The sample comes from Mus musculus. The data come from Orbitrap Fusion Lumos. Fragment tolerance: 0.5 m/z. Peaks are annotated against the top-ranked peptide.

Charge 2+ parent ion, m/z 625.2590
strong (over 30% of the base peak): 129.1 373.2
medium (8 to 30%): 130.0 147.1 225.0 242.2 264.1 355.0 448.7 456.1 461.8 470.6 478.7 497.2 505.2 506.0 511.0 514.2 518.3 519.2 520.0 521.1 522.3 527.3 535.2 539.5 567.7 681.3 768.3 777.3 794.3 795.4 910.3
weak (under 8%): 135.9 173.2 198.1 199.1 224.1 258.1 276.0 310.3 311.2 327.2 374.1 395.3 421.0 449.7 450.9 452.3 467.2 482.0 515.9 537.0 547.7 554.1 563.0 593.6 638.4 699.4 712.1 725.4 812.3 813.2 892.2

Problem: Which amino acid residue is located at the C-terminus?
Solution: Lysine (K).

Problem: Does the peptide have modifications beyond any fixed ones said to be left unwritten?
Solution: Yes - phosphorylation on S3 and phosphorylation on T7.

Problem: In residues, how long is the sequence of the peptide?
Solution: 10 amino acid residues.

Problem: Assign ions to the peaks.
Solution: 147.1 [y1], 276.0 [y2], 373.2 [y3], 554.1 [y4], 242.2 [b2], 129.1 [y1-H2O], 258.1 [y2-H2O], 910.3 [y8-H3PO4], 224.1 [b2-H2O], 225.0 [b2-NH3], 311.2 [b3-H3PO4], 521.1 [b4-NH3], 497.2 [b5-H3PO4], 456.1 [y4-H3PO4 or y8-H3PO4++], 374.1 [y3 isotope]

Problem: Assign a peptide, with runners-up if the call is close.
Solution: LKS[Phospho]EGTT[Phospho]PEK
Probability: 90%
Next best: LKS[Phospho]EGT[Phospho]TPEK (prob. 5%)

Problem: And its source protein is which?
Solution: Myb-binding protein 1A (Mybbp1a, Q7TPV4), residues 1185 to 1194.

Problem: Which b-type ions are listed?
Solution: b2.